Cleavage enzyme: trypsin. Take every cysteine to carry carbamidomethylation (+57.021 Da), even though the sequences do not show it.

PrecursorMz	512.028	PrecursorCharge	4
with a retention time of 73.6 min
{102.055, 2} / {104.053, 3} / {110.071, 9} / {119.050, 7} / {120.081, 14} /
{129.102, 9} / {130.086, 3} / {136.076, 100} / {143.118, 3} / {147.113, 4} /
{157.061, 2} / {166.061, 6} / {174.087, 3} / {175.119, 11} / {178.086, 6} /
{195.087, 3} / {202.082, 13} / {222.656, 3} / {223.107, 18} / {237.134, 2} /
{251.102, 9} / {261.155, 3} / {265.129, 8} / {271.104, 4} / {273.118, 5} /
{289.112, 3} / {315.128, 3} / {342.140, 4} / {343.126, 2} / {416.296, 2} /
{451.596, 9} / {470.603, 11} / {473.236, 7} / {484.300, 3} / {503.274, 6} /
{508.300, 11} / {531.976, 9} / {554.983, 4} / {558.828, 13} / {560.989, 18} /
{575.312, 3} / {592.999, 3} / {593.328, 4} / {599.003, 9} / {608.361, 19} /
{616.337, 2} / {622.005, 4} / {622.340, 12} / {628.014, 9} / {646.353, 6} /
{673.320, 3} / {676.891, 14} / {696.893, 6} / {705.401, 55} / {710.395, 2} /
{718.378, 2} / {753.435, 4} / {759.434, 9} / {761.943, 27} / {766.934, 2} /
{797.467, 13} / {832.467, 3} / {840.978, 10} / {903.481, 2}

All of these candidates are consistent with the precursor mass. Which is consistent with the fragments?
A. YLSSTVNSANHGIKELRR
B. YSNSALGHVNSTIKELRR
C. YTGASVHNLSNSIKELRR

B, YSNSALGHVNSTIKELRR. Ion types: b and y; matched: 3 for A, 17 for B and 5 for C.

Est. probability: 99%
Ion assignments: 175.12 is y1+ | 222.66 is y3++ | 558.83 is y9++ | 608.36 is y10++ | 676.89 is y11++ | 451.60 is y11+++ | 705.40 is y12++ | 470.60 is y12+++ | 761.94 is y13++ | 508.30 is y13+++ | 797.47 is y14++ | 531.98 is y14+++ | 840.98 is y15++ | 560.99 is y15+++ | 599.00 is y16+++ | 628.01 is y17+++ | 251.10 is b2+ | 696.89 is y12-NH3++ | 753.44 is y13-NH3++ | 832.47 is y15-NH3++ | 223.11 is a2+ | 174.09 is internal SN-CO | 195.09 is internal GH | 202.08 is internal SN | 237.13 is internal HV | 271.10 is internal SNS-H2O | 273.12 is internal NSA | 289.11 is internal SNS | 102.06 is immonium E | 110.07 is immonium H | 136.08 is immonium Y